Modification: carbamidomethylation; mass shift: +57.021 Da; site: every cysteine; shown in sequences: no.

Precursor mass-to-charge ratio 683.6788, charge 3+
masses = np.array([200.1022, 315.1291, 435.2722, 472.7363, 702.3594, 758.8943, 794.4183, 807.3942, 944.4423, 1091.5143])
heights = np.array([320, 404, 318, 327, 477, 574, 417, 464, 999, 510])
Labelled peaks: {"944.4423": "y8", "758.8943": "y13²⁺", "1091.5143": "y9", "702.3594": "y12²⁺", "807.3942": "y7", "794.4183": "y14²⁺", "315.1291": "b4", "472.7363": "y8²⁺", "200.1022": "b3", "435.2722": "y3"}
Matches:
#1 AGADFAIAQLFHGAEDFLR: high, 99%
Modified residues: none
Calculated monoisotopic mass: 2048.0116 Da
Precursor mass error: +1.5 ppm
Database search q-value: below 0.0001
Precursor neutral mass: 2048.015 Da
Order taken from the database: A1-A3, A8-L10, G13-D16, F17-R19

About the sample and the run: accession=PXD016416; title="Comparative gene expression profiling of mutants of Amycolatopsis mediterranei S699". The sample originates from Amycolatopsis mediterranei S699. The sample: material: cells. Digestion was done with trypsin. Recorded on Q Exactive.